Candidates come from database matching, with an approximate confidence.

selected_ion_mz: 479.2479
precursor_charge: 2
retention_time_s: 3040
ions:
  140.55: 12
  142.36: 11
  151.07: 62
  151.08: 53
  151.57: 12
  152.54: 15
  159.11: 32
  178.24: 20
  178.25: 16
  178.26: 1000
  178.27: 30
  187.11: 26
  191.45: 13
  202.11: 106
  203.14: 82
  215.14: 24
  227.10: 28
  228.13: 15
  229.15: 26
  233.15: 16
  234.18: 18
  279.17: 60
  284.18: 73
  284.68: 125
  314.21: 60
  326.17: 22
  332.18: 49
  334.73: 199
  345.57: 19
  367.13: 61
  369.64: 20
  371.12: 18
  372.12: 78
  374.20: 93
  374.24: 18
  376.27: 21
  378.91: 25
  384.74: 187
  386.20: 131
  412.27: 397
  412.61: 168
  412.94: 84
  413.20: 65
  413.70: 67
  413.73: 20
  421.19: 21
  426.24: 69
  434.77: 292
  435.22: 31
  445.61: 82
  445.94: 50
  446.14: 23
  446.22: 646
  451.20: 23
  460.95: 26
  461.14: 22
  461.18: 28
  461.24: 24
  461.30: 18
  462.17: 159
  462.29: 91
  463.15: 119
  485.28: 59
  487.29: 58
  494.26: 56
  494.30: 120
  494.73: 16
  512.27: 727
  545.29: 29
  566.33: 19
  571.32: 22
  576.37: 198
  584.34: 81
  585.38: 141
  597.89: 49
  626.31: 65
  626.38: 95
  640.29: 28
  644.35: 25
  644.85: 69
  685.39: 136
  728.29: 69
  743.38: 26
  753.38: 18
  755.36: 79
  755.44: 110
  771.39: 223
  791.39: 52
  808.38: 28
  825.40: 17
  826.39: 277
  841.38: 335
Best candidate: SVPEVNEAI 99%
Calculated mass: 956.4815 Da; Matched intensity: 28%; Protein: Ral GTPase-activating protein subunit alpha-2 (RALGAPA2, Q2PPJ7); Residues: 1123-1131; Taxon: Homo sapiens
Peak identities: 159.11 [a2], 187.11 [b2], 203.14 [y2], 326.17 [int VPE], 332.18 [y3], 413.20 [b4], 446.22 [y4], 494.26 [b5-H2O], 512.27 [b5], 545.29 [y5], 626.31 [b6], 640.29 [int PEVNEA], 753.38 [y7-H2O], 755.36 [b7], 771.39 [y7], 808.38 [b8-H2O], 826.39 [b8]

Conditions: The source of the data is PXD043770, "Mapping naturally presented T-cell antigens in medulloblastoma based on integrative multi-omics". The sample comes from Homo sapiens. Conditions of this sample: material: brain tumor tissue; clinical group: medulloblastoma; extract: HLA class I immunoprecipitation (W6/32). The samples were not digested with a protease. For these measurements the instrument was Orbitrap Fusion Lumos and fragmentation was done by CID.